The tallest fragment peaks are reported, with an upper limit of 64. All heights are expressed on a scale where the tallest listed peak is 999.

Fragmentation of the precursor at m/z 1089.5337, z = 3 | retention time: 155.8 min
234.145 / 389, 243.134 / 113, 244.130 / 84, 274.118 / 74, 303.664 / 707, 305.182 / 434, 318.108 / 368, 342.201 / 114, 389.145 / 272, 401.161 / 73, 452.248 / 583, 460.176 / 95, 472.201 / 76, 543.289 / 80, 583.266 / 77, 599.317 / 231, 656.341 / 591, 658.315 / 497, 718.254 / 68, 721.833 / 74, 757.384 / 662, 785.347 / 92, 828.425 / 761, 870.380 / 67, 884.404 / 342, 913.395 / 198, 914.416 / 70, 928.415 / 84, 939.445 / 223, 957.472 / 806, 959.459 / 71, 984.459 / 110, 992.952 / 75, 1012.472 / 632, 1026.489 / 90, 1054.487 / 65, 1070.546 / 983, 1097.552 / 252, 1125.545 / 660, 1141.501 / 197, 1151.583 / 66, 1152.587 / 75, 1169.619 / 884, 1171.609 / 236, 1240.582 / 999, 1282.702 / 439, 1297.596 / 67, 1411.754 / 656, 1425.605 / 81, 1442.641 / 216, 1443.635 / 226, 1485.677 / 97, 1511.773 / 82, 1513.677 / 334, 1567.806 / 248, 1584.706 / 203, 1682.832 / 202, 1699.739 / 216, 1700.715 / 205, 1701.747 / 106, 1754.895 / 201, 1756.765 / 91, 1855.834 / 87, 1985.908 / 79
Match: VSAERDPEQIDW(+15.99)AADGVEIVLEATGFFASK, probability 90%
Modifications: oxidation on W12
Molecular formula: C145H220N36O50
Theoretical neutral mass: 3265.5779 Da
Error: +0.4 ppm
Share of listed intensity explained: 83%
Taxon: Streptococcus mutans
Neutral mass: 3265.579 Da
Order not fixed by the main ion series: V1-R5, P7-E8, S29-K30
Fragment ions: 1240.58 b11+, 1070.55 y10+, 1169.62 y11+, 957.47 y9+, 828.43 y8+, 757.38 y7+, 1125.55 b10+, 1411.75 y13+, 1012.47 b9+, 656.34 y6+, 452.25 y4+, 658.32 b6+, 1282.70 y12+, 305.18 y3+, 234.15 y2+, 318.11 internal DW(+15.99), 884.40 b8+, 1513.68 b13+, 389.15 internal DW(+15.99)A, 1097.55 a10+, 1567.81 y15+, 599.32 y5+, 1443.64 b12+ isotope, 939.45 y9-H2O+, 1699.74 b15+, 1442.64 b12+, 1584.71 b14+, 1682.83 y16+, 342.20 internal VEI, 243.13 internal EI, 785.35 internal PEQIDW(+15.99), 1756.77 b16+, 1855.83 b17+, 928.42 b17++, 1425.61 b12-NH3+, 543.29 b5+, 583.27 internal PEQID, 1152.59 y11-NH3+, 992.95 b18++, 274.12 internal W(+15.99)A, 721.83 b12++, 1297.60 b24-NH3++, 870.38 b16-NH3++

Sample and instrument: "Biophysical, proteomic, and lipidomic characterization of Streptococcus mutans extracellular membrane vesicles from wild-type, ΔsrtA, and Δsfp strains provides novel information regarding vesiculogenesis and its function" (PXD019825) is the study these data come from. The biological source of the sample is Streptococcus mutans serotype C. The sample: material: cytoplasmic membrane; medium: Terleckyj defined medium; genotype: wild type. The protease here was trypsin. The mass spectrometer used for acquisition was Q Exactive HF.